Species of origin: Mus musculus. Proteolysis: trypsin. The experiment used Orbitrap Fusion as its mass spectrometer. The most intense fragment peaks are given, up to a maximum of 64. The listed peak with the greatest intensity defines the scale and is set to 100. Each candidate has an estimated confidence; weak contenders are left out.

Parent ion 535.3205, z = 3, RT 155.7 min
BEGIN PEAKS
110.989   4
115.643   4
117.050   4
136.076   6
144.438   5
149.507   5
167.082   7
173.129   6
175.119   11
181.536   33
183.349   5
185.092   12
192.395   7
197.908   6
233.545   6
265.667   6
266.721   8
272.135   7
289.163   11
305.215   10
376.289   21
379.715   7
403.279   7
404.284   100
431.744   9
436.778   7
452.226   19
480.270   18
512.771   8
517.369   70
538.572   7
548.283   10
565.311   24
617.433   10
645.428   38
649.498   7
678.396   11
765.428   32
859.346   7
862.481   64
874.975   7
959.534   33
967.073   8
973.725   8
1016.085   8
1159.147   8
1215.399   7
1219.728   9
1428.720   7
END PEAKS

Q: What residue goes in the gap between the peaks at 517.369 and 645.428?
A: It works out to 128.059, which fits glutamine (Q) (residue mass 128.059).

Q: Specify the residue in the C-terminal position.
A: Arginine, written R.

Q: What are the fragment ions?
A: y1 175.12; y3 289.16; y4 452.23; y5 565.31; y6 678.40; y7 765.43; y8 862.48; y8++ 431.74; y9 959.53; y9++ 480.27; b1 404.28; b2 517.37; b3 645.43; y3-NH3 272.14; y5-NH3 548.28; a1 376.29; a3 617.43; internal PS-H2O 167.08; internal PS 185.09; imm. Y 136.08; tag ion 305.22

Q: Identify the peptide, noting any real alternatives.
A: (+304.21)-VLQPPSILYGGR
Estimated confidence: secure

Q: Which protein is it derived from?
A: Protein argonaute-2 (Ago2, Q8CJG0), residues 413 to 424 (shared; other genes: 1).

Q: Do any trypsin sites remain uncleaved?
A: It has none.